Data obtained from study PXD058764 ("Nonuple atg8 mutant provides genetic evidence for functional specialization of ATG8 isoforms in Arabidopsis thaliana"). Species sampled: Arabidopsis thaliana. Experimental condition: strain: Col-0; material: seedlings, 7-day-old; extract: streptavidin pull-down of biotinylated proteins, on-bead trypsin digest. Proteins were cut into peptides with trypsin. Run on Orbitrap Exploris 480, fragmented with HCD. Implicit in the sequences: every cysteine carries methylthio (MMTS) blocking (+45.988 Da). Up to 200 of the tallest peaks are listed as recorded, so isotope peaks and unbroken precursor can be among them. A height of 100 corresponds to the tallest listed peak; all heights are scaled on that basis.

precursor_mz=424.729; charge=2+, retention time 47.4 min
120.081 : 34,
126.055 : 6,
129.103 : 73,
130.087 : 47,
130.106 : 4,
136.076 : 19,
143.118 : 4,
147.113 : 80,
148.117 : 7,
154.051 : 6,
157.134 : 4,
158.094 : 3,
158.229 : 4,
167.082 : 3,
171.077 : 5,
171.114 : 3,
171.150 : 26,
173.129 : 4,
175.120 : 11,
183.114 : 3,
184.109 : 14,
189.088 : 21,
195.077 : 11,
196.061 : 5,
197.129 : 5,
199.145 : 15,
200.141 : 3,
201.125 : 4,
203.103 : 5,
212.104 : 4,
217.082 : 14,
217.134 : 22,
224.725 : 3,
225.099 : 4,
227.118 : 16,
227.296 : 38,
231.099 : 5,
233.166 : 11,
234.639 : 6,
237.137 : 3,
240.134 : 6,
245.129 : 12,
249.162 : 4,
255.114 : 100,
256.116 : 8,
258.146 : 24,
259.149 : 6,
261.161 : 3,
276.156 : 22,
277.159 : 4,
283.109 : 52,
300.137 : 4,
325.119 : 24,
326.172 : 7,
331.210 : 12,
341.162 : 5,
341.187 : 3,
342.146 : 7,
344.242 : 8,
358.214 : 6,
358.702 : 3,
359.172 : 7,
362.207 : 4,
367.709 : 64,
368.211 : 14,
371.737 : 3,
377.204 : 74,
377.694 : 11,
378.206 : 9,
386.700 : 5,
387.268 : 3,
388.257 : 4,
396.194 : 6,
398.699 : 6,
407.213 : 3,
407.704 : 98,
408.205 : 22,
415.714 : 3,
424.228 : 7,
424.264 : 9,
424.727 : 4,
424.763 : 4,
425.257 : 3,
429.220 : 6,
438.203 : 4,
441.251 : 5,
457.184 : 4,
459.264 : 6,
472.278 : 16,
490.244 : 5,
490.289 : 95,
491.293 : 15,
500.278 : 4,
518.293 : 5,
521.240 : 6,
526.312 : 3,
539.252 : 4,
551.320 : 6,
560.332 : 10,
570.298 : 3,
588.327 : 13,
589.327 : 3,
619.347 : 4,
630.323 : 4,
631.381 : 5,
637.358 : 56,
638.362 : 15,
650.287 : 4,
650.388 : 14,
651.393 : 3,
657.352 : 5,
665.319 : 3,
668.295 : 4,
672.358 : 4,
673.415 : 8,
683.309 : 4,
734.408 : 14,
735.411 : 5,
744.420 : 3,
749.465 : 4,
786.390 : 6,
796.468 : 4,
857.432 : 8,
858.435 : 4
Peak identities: 147.113 y1, 276.156 y2, 377.204 y3, 490.289 y4, 637.358 y5, 734.408 y6, 367.709 y6 2+, 212.104 b2, 359.172 b3, 129.103 y1-H2O, 130.087 y1-NH3, 258.146 y2-H2O, 472.278 y4-H2O, 237.137 y4-NH3 2+, 619.347 y5-H2O, 358.702 y6-H2O 2+, 195.077 b2-NH3, 341.162 b3-H2O, 342.146 b3-NH3, 184.109 a2, 358.214 PFL internal, 362.207 FLT internal, 459.264 PFLT internal, 120.081 F immonium, 130.106 y1-H2O isotope, 148.117 y1 isotope, 259.149 y2-H2O isotope, 277.159 y2 isotope, 368.211 y6 2+ isotope, 378.206 y3 isotope, 491.293 y4 isotope, 638.362 y5 isotope, 735.411 y6 isotope
Peptide: NPFLTEK
Confidence: near certain
Competing matches: none close
Modifications: none; Bond coverage: 6 of 6; Observed mass: 847.443 Da